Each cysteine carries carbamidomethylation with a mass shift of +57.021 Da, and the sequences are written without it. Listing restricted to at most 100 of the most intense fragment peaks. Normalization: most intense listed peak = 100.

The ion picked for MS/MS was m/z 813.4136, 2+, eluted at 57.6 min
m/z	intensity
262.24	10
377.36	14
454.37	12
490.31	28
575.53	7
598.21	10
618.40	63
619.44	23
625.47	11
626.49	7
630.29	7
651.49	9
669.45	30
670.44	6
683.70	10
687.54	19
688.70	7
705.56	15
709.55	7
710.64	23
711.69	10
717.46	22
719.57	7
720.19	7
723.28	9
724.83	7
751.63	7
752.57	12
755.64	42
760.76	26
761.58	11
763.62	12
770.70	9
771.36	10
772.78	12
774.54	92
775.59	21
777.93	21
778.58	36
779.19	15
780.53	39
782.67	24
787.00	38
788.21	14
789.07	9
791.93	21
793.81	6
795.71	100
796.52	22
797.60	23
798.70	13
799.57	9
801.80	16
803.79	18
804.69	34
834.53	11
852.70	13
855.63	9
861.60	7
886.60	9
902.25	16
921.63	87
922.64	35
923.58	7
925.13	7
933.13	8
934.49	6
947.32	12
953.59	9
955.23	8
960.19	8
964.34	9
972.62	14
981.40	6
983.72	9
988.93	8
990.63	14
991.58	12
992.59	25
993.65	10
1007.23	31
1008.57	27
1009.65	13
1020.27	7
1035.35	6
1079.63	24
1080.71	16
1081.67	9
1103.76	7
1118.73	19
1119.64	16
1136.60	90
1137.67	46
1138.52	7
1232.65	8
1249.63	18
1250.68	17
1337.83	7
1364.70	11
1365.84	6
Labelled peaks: {"y5": 618.40, "y6 +V": 717.46, "y7 +G": 774.54, "y8 +F": 921.63, "y9 +A": 992.59, "y10 +S": 1079.63, "y11 +G": 1136.60, "y12 2+ +L": 625.47, "y14 2+ +TS": 719.57, "b11": 1008.57, "b14 +QLD": 1364.70, "b9-H2O": 834.53, "b11-H2O": 990.63, "y2 or a3": 262.24, "y3 or b4": 377.36, "y4 or b5": 490.31, "y12 or b13": 1249.63, "p-H2O 2+": 804.69, "y5 isotope": 619.44, "y7 isotope": 775.59, "y8 isotope": 922.64, "y9 isotope": 993.65, "b11 isotope": 1009.65, "y10 isotope": 1080.71, "y11 isotope": 1137.67, "b14 isotope": 1365.84}
Suggested sequence: TSTSLGSAFGVQLDSR
Probability correct: 99%
Chemical formula: C68H112N20O26
Monoisotopic mass: 1624.8057 Da
Mass error: +4.3 ppm
Matched intensity: 41%
Backbone bonds with an ion: 10 of 15
Taxon: Mus musculus
Measured neutral mass: 1624.813 Da

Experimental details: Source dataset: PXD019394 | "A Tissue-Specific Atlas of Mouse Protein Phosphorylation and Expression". The biological source of the sample is Mus musculus. The sample: run type: fraction series; material: brain; extract: whole proteome, in-gel tryptic digest; fraction: 3. Proteins were subjected to digestion with trypsin. The spectra come from LTQ Orbitrap, and fragmentation was by CID. MS2 resolution: low (0.5 m/z tolerance).